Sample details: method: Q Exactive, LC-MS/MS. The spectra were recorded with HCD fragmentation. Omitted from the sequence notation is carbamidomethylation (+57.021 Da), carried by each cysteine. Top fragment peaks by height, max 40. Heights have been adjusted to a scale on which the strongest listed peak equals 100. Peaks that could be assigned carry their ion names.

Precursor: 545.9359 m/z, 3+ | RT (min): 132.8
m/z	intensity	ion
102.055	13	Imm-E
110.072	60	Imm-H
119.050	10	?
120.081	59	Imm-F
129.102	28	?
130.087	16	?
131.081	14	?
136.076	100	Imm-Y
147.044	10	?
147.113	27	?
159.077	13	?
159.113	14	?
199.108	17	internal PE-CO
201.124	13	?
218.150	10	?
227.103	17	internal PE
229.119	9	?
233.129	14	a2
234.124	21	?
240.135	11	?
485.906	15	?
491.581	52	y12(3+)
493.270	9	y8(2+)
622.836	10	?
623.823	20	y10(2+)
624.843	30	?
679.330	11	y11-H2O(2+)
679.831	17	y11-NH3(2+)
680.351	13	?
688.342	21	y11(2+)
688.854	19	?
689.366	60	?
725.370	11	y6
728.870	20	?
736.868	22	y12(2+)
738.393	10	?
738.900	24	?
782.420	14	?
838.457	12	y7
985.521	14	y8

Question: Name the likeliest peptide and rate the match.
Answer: YPENFFLLRGNHE
Estimated probability: 0.99
Next best: none